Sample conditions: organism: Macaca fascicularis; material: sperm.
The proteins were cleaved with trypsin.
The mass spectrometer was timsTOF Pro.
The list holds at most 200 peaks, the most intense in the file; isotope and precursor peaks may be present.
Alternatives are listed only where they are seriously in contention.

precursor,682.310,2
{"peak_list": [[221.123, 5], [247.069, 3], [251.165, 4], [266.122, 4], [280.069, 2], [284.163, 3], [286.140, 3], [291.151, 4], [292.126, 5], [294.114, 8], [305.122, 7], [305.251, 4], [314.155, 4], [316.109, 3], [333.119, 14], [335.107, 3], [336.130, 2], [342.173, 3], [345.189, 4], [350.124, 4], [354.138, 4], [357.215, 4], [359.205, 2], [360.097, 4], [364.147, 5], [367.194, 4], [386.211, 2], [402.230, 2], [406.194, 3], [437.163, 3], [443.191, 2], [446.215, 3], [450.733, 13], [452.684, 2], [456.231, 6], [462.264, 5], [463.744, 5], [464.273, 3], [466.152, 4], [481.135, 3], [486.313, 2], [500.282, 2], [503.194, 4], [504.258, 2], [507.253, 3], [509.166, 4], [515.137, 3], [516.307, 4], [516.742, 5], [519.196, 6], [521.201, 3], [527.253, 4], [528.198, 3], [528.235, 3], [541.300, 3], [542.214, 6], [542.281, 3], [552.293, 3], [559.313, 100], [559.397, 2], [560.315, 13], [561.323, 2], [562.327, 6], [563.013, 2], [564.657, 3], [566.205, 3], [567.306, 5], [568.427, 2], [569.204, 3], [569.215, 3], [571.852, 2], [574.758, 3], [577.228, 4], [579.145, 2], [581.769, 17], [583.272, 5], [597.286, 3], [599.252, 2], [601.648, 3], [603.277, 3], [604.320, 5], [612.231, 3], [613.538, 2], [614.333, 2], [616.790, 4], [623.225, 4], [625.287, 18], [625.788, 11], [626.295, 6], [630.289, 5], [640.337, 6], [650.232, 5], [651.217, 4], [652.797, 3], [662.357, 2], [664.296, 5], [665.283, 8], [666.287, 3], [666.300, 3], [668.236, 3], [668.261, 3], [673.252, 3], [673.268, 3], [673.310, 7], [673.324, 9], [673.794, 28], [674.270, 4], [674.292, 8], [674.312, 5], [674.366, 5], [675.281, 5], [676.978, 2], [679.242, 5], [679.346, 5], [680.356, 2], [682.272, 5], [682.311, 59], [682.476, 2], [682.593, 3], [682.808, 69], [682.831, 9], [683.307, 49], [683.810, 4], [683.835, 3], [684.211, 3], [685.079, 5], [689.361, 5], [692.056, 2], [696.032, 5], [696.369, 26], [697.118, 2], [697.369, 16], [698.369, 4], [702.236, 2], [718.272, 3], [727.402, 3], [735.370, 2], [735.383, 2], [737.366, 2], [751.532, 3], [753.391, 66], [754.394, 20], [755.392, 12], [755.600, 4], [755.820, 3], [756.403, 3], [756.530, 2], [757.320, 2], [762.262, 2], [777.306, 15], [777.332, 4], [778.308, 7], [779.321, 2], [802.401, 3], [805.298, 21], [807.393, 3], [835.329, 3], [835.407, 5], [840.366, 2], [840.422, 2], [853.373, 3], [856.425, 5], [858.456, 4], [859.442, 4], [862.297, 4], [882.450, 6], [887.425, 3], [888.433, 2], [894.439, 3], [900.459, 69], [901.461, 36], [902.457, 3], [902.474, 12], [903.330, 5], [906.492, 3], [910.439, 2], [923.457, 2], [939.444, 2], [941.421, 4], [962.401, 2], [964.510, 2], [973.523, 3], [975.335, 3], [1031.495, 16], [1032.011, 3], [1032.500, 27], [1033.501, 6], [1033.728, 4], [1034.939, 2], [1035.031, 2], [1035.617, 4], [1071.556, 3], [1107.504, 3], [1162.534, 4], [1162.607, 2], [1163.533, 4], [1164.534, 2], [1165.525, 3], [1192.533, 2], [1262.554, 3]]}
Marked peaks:
m/z 462.264: y4+
m/z 559.313: y5+
m/z 696.369: y6+
m/z 753.391: y7+
m/z 900.459: y8+
m/z 450.733: y8++
m/z 1031.495: y9+
m/z 1162.534: y10+
m/z 581.769: y10++
m/z 625.287: y11++
m/z 333.119: b3+
m/z 805.298: b7+
m/z 541.300: y5-H2O+
m/z 679.346: y6-NH3+
m/z 735.383: y7-H2O+
m/z 882.450: y8-H2O+
m/z 650.232: b6-H2O+
m/z 651.217: b6-NH3+
m/z 305.122: a3+
m/z 777.306: a7+
m/z 673.794: precursor-NH3++
m/z 682.311: precursor++
m/z 560.315: y5+ iso1
m/z 561.323: y5+ iso2
m/z 625.788: y11++ iso1
m/z 626.295: y11++ iso2
m/z 674.292: precursor-NH3++ iso1
m/z 682.808: precursor++ iso1
m/z 683.307: precursor++ iso2
m/z 683.810: precursor++ iso3
m/z 697.369: y6+ iso1
m/z 698.369: y6+ iso2
m/z 754.394: y7+ iso1
m/z 755.392: y7+ iso2
m/z 778.308: a7+ iso1
m/z 901.461: y8+ iso1
m/z 902.457: y8+ iso2
m/z 1163.533: y10+ iso1
m/z 1164.534: y10+ iso2
What it could be:
1. NSMMFGHPSTVR [almost certain]
PTMs: none; Theoretical neutral mass: 1362.6173 Da; Matched intensity: 56%; Neutral mass: 1362.605 Da; Residues the ladder does not order: S9-R12
Likely co-fragmented peptide: YEAIC[Carbamidomethyl]NQPVAAK, charge 2, m/z 682.33; its peaks: b3+ 364.147, y7+ 727.402, y8+ 887.425, y10+ 1071.556